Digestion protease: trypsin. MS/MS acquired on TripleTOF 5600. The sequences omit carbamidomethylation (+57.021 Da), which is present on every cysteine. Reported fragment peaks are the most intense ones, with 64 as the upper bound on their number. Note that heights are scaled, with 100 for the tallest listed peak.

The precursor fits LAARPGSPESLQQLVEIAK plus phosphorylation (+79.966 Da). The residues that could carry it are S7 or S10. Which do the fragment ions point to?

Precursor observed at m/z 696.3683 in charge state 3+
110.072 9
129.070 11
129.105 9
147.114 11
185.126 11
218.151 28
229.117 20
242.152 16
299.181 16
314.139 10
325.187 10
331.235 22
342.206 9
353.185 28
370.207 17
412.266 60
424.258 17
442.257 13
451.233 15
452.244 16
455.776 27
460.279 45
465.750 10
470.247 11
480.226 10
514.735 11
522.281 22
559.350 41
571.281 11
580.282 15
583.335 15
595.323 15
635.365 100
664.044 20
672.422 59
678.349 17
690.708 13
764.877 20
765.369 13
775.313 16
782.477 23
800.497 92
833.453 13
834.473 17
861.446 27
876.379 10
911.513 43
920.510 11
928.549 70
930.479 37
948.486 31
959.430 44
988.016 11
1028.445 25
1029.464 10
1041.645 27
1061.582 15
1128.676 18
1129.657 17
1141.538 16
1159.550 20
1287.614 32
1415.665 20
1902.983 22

The peptide is LAARPGS(ph)PESLQQLVEIAK; the site is S7. Fits S7, not S10: b9++ at 480.226, b9 at 959.430 and y10 at 1128.676.

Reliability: 0.98
Peak assignments: y1 at 147.11; y2 at 218.15; y3 at 331.24; y4 at 460.28; y5 at 559.35; y6 at 672.42; y7 at 800.50; y8 at 928.55; y9 at 1041.65; y10 at 1128.68; y17 at 1902.98; b2 at 185.13; b4 at 412.27; b9 at 959.43; b9++ at 480.23; b11 at 1159.55; b11++ at 580.28; b12 at 1287.61; b13 at 1415.67; b14++ at 764.88; y7-H2O at 782.48; y8-NH3 at 911.51; y8-H2O++ at 455.78; b7-H3PO4 at 635.37; b9-H3PO4 at 861.45; b10-H3PO4 at 948.49; b10-H2O at 1028.45; b10-H2O++ at 514.74; b11-H3PO4 at 1061.58; b11-H2O at 1141.54; b11-H2O++ at 571.28; b12-H3PO4++ at 595.32; VE internal at 229.12; LQ internal at 242.15; LVE internal at 342.21